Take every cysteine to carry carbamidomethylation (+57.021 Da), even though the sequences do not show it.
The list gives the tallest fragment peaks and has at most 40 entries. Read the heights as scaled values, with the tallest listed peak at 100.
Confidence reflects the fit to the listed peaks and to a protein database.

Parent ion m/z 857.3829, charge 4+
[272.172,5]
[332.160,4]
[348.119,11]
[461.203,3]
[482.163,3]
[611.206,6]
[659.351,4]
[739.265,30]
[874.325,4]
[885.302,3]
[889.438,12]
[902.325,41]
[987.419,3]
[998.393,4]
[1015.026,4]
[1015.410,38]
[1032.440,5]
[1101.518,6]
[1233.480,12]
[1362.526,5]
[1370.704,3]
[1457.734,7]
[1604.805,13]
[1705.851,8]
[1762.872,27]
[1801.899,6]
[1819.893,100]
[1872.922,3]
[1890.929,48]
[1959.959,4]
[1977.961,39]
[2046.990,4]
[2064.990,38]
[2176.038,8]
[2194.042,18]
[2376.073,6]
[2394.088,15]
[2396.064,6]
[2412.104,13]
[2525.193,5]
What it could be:
1. HNDDEQYIW[+31.9898]ESSAGGTFSIRPDTEGEQLGR: highly likely, 90%
Mass error: -0.2 ppm | Matched intensity: 95% | Residues whose order the peaks leave open: H1-D4, I19-R20, P21-D22, T23-E24, G25-R30
Interpreted peaks: 332.16 -> int IW[+31.9898] | 348.12 -> int W[+31.9898]E | 461.20 -> int IW[+31.9898]E | 482.16 -> b4+ | 611.21 -> b5+ | 659.35 -> y6+ | 739.27 -> b6+ | 885.30 -> b7-NH3+ | 889.44 -> y8+ | 902.33 -> b7+ | 987.42 -> a8+ | 998.39 -> b8-NH3+ | 1015.41 -> b8+ | 1101.52 -> y10+ | 1233.48 -> b9+ | 1362.53 -> b10+ | 1370.70 -> y12+ | 1457.73 -> y13+ | 1604.81 -> y14+ | 1705.85 -> y15+ | 1762.87 -> y16+ | 1801.90 -> y17-H2O+ | 1819.89 -> y17+ | 1872.92 -> y18-H2O+ | 1890.93 -> y18+ | 1959.96 -> y19-H2O+ | 1977.96 -> y19+ | 2046.99 -> y20-H2O+ | 2064.99 -> y20+ | 2176.04 -> y21-H2O+ | 2194.04 -> y21+ | 2394.09 -> y22-H2O+ | 2412.10 -> y22+ | 2525.19 -> y23+

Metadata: Sample from Verticillium dahliae JR2. Conditions of this sample: strain: JR2; material: mycelium; medium: simulated xylem medium; time: 2 days; extract: GFP pull-down eluate. Proteins were proteolysed with trypsin. For these measurements the instrument was Q Exactive HF. The peak lists were processed by MaxQuant, which moves fragments of known charge to their 1+ m/z.